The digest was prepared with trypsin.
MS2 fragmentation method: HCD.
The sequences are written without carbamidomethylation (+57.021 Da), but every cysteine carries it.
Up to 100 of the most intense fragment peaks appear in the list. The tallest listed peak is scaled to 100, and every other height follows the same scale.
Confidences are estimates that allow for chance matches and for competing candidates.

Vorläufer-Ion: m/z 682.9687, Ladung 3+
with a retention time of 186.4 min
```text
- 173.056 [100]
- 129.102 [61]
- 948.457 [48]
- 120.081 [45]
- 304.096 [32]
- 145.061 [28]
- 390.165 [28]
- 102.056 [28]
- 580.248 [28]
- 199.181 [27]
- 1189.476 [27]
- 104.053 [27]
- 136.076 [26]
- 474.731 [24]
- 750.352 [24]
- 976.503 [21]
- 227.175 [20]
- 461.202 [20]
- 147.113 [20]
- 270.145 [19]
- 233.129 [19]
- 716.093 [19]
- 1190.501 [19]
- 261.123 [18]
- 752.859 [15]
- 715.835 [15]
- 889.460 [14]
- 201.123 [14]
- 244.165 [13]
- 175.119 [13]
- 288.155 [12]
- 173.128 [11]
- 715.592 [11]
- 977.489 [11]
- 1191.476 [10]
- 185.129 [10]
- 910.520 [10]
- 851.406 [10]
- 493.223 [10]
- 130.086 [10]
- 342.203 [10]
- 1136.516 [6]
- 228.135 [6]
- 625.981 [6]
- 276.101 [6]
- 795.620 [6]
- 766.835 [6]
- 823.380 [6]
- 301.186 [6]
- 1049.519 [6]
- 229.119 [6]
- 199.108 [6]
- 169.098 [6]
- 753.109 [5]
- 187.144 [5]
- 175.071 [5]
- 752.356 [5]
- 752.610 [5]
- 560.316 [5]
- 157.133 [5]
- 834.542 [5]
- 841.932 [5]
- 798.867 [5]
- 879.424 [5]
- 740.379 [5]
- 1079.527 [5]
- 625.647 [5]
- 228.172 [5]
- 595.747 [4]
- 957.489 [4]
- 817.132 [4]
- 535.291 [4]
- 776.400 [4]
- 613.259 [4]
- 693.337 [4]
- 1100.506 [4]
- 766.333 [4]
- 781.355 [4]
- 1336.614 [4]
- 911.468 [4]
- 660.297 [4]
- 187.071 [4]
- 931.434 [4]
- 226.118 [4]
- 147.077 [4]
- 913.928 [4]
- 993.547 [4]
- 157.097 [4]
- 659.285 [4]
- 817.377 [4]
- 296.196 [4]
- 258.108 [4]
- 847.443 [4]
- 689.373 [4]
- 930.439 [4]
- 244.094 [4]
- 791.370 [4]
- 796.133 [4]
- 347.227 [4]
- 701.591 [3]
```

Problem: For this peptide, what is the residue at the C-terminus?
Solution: R, arginine.

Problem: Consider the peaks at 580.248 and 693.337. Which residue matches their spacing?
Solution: Delta = 113.089; match: leucine or isoleucine (L/I) (residue mass 113.084).

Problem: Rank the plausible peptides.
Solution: [Carbamyl]-EMFPYEASTPTGISASCR [99%]

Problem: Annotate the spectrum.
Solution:
102.056  immonium E
104.053  immonium M
120.081  immonium F
136.076  immonium Y
145.061  a1
173.056  b1
175.119  y1
276.101  a2
304.096  b2
390.165  int. PYE
461.202  int. PYEA
474.731  y9++
493.223  y4
580.248  y5
660.297  y13-NH3++
693.337  y6
750.352  y7
798.867  y15++
851.406  y8
930.439  y9-H2O
931.434  y9-NH3
948.457  y9
1049.519  y10
1136.516  y11
1336.614  y13

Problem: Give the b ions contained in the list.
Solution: b1 and b2.

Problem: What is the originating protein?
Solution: Lamina-associated polypeptide 2, isoforms beta/gamma (TMPO, P42167), residues 347 to 364.

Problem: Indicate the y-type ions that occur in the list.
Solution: y1, y4, y5, y6, y7, y8, y9, y10, y11, y13 and y15.